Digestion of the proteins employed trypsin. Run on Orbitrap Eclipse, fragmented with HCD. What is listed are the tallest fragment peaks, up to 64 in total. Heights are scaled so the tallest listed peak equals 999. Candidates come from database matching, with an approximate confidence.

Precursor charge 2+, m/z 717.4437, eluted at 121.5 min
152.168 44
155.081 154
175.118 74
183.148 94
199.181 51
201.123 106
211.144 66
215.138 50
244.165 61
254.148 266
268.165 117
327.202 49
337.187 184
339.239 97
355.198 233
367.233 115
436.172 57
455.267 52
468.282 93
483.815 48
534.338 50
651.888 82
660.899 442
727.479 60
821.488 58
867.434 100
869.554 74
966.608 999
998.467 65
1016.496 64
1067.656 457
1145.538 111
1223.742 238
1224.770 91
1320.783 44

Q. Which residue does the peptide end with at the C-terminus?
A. Arginine (R).

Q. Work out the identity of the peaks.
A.
- 175.12: y1 +R
- 727.48: y6
- 869.55: y8 +AA
- 966.61: y9 +P
- 1067.66: y10 +T
- 534.34: y10++
- 1223.74: y12 +GV
- 1320.78: y13 +P
- 660.90: y13++
- 211.14: b2 +IP
- 268.17: b3 +G
- 367.23: b4 +V
- 468.28: b5 +T
- 651.89: y13-H2O++
- 183.15: a2
- 339.24: a4
- 155.08: internal PG
- 201.12: internal VT
- 254.15: internal PGV
- 327.20: internal IVN
- 355.20: internal PGVT

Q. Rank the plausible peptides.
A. IPGVTPAAIVNLLR, confident

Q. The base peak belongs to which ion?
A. m/z 966.608 is assigned as y9, that is, the last 9 residues (PAAIVNLLR), charge 1+.

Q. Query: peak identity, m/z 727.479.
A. m/z 727.479 is identified as y6, representing the last 6 residues (IVNLLR), charge 1+.

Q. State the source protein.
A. 5-taurinomethyluridine-[tRNA] synthase subunit MTO1, mitochondrial (Mto1, A0A9J7JFE2), residues 667 to 680 (other genes whose proteins hold it: 2).

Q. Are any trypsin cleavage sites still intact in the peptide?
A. Missed cleavages: none.